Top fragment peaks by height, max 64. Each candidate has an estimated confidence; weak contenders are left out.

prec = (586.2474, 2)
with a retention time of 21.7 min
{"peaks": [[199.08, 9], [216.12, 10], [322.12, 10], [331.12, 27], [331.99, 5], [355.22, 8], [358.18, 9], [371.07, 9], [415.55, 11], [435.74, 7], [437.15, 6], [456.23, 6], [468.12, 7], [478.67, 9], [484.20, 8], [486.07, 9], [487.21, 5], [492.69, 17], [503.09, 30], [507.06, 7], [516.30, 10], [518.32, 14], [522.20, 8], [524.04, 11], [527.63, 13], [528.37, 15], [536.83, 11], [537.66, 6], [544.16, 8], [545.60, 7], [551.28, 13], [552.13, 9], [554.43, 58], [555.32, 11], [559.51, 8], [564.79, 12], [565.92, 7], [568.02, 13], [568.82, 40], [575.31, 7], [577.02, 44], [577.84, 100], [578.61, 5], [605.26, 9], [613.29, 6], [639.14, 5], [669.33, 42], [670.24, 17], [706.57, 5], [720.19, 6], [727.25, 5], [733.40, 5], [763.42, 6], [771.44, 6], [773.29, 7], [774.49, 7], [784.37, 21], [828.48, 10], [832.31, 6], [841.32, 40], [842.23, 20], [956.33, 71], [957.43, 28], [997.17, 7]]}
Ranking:
* TNDGDSM(ox)IM(ox)R (near certain, 99%)
Modified residues: oxidation on M7 and oxidation on M9
Mass error: +13.4 ppm
Matched intensity: 42%
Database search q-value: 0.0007
Residues whose order the peaks leave open: T1-N2, S6-I8, M9-R10
Matched peaks: 199.08 = b(2)-NH3; 216.12 = b(2); 322.12 = y(2); 331.12 = b(3); 371.07 = b(4)-NH3; 478.67 = y(8)²⁺; 486.07 = b(5)-NH3; 503.09 = b(5); 577.02 = p-H2O²⁺; 669.33 = y(5); 670.24 = y(5) 13C; 720.19 = b(7)-NH3; 784.37 = y(6); 832.31 = b(8)-H2O; 841.32 = y(7); 842.23 = y(7) 13C; 956.33 = y(8); 957.43 = y(8) 13C

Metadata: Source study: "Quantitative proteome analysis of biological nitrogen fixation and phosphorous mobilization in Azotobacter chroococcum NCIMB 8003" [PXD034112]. Sample conditions: organism: Azotobacter chroococcum; strain: NCIMB 8003; material: cells. The sample was digested using trypsin. The measurements used Orbitrap Fusion as the mass spectrometer and CID for fragmentation. Low-resolution MS/MS; allow 0.5 m/z on fragment masses.